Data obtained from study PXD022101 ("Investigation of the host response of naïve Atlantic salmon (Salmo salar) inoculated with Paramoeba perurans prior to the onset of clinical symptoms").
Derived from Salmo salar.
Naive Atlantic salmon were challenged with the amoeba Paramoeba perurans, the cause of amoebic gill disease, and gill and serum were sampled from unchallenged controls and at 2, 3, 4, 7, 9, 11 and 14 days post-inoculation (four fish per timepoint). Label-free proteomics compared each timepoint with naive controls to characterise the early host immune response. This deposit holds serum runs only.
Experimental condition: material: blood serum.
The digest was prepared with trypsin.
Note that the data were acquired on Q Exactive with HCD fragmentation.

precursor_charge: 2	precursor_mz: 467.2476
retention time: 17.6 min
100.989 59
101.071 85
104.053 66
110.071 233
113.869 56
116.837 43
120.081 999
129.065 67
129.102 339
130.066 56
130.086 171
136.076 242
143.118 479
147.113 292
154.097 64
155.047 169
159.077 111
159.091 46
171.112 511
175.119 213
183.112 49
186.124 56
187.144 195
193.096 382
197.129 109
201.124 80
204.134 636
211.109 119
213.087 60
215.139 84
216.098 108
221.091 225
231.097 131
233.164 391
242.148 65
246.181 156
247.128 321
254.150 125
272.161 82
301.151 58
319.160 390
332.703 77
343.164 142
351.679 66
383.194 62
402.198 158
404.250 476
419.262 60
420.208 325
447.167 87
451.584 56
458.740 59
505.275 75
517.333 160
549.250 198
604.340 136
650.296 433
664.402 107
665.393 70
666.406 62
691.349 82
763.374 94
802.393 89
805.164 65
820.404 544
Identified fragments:
147.113: y1 +K
204.134: y2 +G
319.160: y3 +N[Deamidated]
420.208: y4 +T
549.250: y5 +E
650.296: y6 +T
763.374: y7 +L
820.404: y8 +G
171.112: b2 +IG
129.102: y1-H2O
130.086: y1-NH3
186.124: y2-H2O
301.151: y3-H2O
402.198: y4-H2O
802.393: y8-H2O
143.118: a2
458.740: precursor-NH3++
254.150: int GLT-H2O
272.161: int GLT
Possible sequences:
* IGLTETN[Deamidated]GK, very strong
Modified residues: deamidation on N7
Precursor mass error: -0.9 ppm
Share of listed intensity explained: 43%
Backbone bonds with an ion: 8 of 8
Taxon: Salmo salar
Order taken from the database: none